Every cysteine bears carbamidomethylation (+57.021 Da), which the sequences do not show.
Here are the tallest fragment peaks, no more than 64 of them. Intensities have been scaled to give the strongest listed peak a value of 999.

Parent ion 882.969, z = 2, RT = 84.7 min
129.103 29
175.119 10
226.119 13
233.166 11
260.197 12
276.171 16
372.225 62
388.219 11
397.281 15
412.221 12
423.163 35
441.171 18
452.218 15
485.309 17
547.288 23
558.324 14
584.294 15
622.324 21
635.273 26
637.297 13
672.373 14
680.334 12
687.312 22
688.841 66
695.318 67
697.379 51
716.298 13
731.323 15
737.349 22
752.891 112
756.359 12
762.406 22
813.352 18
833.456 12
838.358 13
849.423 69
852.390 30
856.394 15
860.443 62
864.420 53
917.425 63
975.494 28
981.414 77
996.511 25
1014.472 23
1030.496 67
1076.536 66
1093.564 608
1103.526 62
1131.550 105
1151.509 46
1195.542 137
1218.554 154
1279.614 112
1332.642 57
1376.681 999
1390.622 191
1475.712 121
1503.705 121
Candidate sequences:
1) LFKPGEPFSGSTAVATR	99%
Calculated monoisotopic mass: 1763.9206 Da; Share of listed intensity explained: 52%; Backbone bonds with an ion: 8 of 16; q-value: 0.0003; Precursor neutral mass: 1763.923 Da; Residues whose order the peaks leave open: L1-F2, G5-E6, F8-S9, G10-A15
Identified fragments: y1+ = 175.119, y2+ = 276.171, y8+ = 762.406, y10+ = 996.511, y11+ = 1093.564, y11++ = 547.288, y13+ = 1279.614, y14+ = 1376.681, y14++ = 688.841, y15++ = 752.891, b6+ = 672.373, y11-NH3+ = 1076.536, y14-NH3++ = 680.334, b3-NH3+ = 372.225, a2+ = 233.166, int(KPGE) = 412.221
Apparently also in the isolation window: RGPCIIYNEDNGIIK, 2+, precursor 881.45. Ions: y2+ = 260.197, b5+ = 584.294, b6+ = 697.379, b7+ = 860.443, b9+ = 1103.526, b10+ = 1218.554

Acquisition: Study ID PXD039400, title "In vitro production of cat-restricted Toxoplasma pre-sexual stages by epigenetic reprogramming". Species listed for the study: Homo sapiens and Toxoplasma gondii RH. Sample details: strain: RH AP2XII-1 mAID / AP2XI-2 mAID; material: infected human foreskin fibroblast cells; genotype: AP2XII-1 and AP2XI-2 conditional double knockdown (auxin-inducible degron); treatment: indole-3-acetic acid (AP2 depletion); time: 48 h; medium: DMEM with 10% fetal bovine serum. The protease used was trypsin. Mass spectrometer: Q Exactive HF.